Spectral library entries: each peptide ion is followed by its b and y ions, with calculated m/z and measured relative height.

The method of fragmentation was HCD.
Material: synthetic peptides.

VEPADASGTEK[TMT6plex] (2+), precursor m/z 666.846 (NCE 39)
-----
750.419	100 <y5>
663.387	90 <y4>
376.276	52 <y1>
821.457	52 <y6>
936.484	51 <y7>
505.318	41 <y2>
552.790	40 <y9²⁺>
606.366	35 <y3>
1007.521	24 <y8>
229.118	22 <b2>
1104.573	16 <y9>
-----

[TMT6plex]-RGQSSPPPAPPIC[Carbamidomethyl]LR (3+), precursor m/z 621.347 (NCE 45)
-----
175.119	100 <y1>
658.370	99 <y5>
755.423	87 <y6>
923.513	75 <y8>
470.264	57 <b7²⁺>
421.738	55 <b6²⁺>
373.211	48 <b5²⁺>
329.689	32 <y5²⁺>
378.215	30 <y6²⁺>
1020.566	29 <y9>
826.460	27 <y7>
443.293	22 <b2>
448.234	21 <y3>
745.415	21 <b5>
710.374	20 <y13²⁺>
561.318	19 <y4>
288.203	18 <y2>
386.271	15 <b1>
571.351	12 <b3>
286.179	11 <b3²⁺>
222.150	10 <b2²⁺>
518.790	7 <b8²⁺>
559.313	7 <y10²⁺>
193.639	5 <b1²⁺>
510.787	5 <y9²⁺>
1117.619	5 <y10>
413.734	4 <y7²⁺>
281.163	3 <y4²⁺>
-----

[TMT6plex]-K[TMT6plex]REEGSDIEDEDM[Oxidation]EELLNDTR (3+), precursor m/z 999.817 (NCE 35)
-----
276.167	100 <y2>
630.851	73 <b7²⁺>
809.428	49 <b10²⁺>
931.463	35 <b12²⁺>
175.119	14 <y1>
751.914	14 <b9²⁺>
731.405	11 <y6>
860.447	10 <y7>
873.949	7 <b11²⁺>
989.490	6 <y8>
1260.695	6 <b7>
436.790	5 <b3²⁺>
618.321	5 <y5>
1361.642	5 <b19²⁺>
505.237	4 <y4>
687.393	4 <b8²⁺>
1134.023	4 <b15²⁺>
1136.525	4 <y9>
573.338	3 <b6²⁺>
372.268	2 <b2²⁺>
391.194	2 <y3>
529.822	2 <b5²⁺>
587.428	2 <b1>
1069.502	2 <b14²⁺>
1737.748	2 <y14>
-----

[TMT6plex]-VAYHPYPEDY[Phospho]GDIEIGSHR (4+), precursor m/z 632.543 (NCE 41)
-----
456.231	100 <y4>
700.398	97 <b4>
563.339	84 <b3>
569.315	73 <y5>
175.119	52 <y1>
698.358	44 <y6>
400.276	43 <b2>
651.322	36 <b9²⁺>
350.703	32 <b4²⁺>
960.514	30 <b6>
480.761	25 <b6²⁺>
858.861	23 <b12²⁺>
329.239	20 <b1>
399.229	14 <b5²⁺>
593.808	10 <b8²⁺>
797.451	9 <b5>
312.178	8 <y2>
811.442	8 <y7>
200.109	5 <y3²⁺>
285.161	5 <y5²⁺>
801.347	5 <b11²⁺>
228.619	4 <y4²⁺>
772.837	4 <b10²⁺>
156.593	3 <y2²⁺>
447.854	3 <y11³⁺>
-----

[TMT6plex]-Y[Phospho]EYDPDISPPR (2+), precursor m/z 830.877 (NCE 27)
-----
781.420	100 <y7>
880.333	100 <b4>
569.341	30 <y5>
369.224	17 <y3>
1092.412	16 <b6>
456.257	7 <y4>
1292.529	4 <b8>
602.242	3 <b2>
1205.496	3 <b7>
175.119	2 <y1>
473.200	2 <b1>
765.306	2 <b3>
896.447	2 <y8>
272.172	1 <y2>
1059.510	1 <y9>
-----

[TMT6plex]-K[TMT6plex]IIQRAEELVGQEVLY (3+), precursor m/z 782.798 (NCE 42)
-----
713.943	100 <b8²⁺>
770.485	82 <b9²⁺>
912.559	71 <b12²⁺>
848.530	61 <b11²⁺>
820.019	47 <b10²⁺>
977.080	38 <b13²⁺>
182.081	25 <y1>
649.421	25 <b7²⁺>
295.165	18 <y2>
587.428	15 <b1>
549.382	9 <b5²⁺>
471.331	6 <b4²⁺>
294.218	5 <b1²⁺>
407.302	4 <b3²⁺>
813.596	4 <b3>
1539.962	4 <b9>
350.760	3 <b2²⁺>
1426.878	3 <b8>
-----

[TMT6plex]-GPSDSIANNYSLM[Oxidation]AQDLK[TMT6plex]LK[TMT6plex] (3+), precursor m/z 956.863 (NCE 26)
-----
480.355	100 <y4²⁺>
586.303	67 <b4>
376.276	33 <y1>
1142.143	33 <y16²⁺>
-----

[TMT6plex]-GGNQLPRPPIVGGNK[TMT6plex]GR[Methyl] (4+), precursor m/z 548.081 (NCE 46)
-----
586.315	100 <b4>
458.256	56 <b3>
570.856	49 <y9²⁺>
619.383	47 <y10²⁺>
189.135	43 <y1>
476.780	39 <b7²⁺>
699.399	31 <b5>
258.831	28 <y5³⁺>
344.213	28 <b2>
831.500	15 <y6>
465.788	13 <y7²⁺>
930.568	13 <y7>
287.192	12 <b1>
522.330	11 <y8²⁺>
667.730	11 <b16³⁺>
630.375	10 <b10²⁺>
416.254	7 <y6²⁺>
1140.705	7 <y9>
525.306	6 <b8²⁺>
246.156	5 <y2>
745.959	5 <y12²⁺>
774.478	5 <y5>
793.952	5 <b14²⁺>
796.451	5 <b6>
1237.758	5 <y10>
736.930	4 <b13²⁺>
1043.652	4 <y8>
302.211	3 <y3²⁺>
387.743	3 <y5²⁺>
497.642	3 <y12³⁺>
573.833	3 <b9²⁺>
679.909	3 <b11²⁺>
708.420	3 <b12²⁺>
-----

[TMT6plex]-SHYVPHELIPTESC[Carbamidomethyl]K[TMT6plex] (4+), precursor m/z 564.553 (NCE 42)
-----
716.393	100 <b4>
540.277	87 <b7²⁺>
376.276	78 <y1>
617.324	48 <b3>
475.756	45 <b6²⁺>
596.819	42 <b8²⁺>
623.338	42 <y3>
454.261	38 <b2>
536.306	37 <y2>
358.700	18 <b4²⁺>
309.166	12 <b3²⁺>
268.657	11 <y2²⁺>
752.381	9 <y4>
407.226	8 <b5²⁺>
360.521	7 <b7³⁺>
317.202	6 <b1>
398.215	4 <b8³⁺>
653.350	4 <y9²⁺>
317.506	3 <b6³⁺>
853.429	3 <y5>
950.481	3 <y6>
227.634	2 <b2²⁺>
312.173	2 <y3²⁺>
813.446	1 <b5>
-----